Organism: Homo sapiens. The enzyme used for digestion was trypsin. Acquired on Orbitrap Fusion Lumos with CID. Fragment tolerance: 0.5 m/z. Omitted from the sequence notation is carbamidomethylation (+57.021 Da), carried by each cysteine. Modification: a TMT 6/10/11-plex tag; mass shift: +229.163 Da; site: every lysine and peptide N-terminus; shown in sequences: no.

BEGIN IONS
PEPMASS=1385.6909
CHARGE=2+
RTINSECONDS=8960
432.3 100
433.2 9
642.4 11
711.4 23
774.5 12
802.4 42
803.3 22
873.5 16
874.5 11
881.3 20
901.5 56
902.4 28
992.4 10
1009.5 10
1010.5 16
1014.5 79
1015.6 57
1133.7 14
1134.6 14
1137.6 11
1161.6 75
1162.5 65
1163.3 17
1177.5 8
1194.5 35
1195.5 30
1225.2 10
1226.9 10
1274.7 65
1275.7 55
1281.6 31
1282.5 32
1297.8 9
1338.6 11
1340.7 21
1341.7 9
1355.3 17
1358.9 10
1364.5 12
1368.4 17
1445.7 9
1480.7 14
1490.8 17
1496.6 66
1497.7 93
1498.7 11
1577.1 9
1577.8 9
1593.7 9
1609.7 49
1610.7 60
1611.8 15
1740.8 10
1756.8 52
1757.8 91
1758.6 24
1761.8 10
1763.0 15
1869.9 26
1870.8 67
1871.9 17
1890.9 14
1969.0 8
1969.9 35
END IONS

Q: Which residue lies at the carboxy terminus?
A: R (arginine).

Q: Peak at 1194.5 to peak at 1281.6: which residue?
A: Spacing 87.1 -> serine (S), residue mass 87.0.

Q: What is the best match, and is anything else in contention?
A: SDPLCVLFLNTSGQQWYEVER
P(correct): 0.99

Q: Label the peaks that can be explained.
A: 432.3 b2; 433.2 b2+i; 642.4 b4; 774.5 a5; 802.4 b5; 803.3 b5+i; 873.5 a6; 881.3 y6; 901.5 b6; 902.4 b6+i; 992.4 y7-17; 1009.5 y7; 1014.5 b7; 1015.6 b7+i; 1133.7 a8; 1137.6 y8; 1161.6 b8; 1162.5 b8+i; 1177.5 y9-17; 1194.5 y9; 1195.5 y9+i; 1274.7 b9; 1275.7 b9+i; 1281.6 y10; 1496.6 y12; 1609.7 y13; 1610.7 y13+i; 1756.8 y14; 1761.8 b14; 1869.9 y15; 1969.0 y16

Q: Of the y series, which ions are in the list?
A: y6, y7, y8, y9, y10, y12, y13, y14, y15 and y16.